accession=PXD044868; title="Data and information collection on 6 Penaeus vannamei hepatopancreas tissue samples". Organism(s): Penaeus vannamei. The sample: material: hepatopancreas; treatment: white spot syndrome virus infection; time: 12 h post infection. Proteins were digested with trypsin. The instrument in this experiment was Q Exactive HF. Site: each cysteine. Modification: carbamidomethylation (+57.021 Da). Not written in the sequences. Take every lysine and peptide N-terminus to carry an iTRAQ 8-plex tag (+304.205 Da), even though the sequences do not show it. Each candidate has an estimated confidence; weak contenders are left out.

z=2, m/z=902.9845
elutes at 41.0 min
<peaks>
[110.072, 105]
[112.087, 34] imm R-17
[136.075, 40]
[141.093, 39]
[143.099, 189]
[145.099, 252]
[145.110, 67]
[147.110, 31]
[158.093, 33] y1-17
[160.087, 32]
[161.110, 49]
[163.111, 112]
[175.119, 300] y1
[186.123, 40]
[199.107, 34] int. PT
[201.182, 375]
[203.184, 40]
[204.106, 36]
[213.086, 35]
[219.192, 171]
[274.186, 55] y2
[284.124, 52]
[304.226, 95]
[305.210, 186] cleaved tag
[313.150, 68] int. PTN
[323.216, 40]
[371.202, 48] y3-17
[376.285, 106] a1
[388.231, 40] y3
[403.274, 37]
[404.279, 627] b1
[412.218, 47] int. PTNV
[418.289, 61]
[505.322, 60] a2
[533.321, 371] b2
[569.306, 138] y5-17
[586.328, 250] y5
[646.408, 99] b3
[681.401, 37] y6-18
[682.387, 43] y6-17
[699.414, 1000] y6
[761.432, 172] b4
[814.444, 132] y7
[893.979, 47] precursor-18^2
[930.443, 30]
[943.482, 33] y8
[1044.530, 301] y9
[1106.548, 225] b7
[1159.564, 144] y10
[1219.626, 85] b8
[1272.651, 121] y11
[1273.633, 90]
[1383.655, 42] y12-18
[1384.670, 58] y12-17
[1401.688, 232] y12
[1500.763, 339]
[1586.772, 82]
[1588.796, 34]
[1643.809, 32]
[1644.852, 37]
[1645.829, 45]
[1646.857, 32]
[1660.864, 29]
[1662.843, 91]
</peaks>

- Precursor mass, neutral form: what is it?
  It comes to 1803.954 Da, via (m/z − 1.00728) × 2.

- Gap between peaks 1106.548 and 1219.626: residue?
  Here the gap is 113.078, a match for leucine or isoleucine (L/I) with its residue mass of 113.084.

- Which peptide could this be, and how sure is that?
  VELDTEDLPTNVR, probability 99%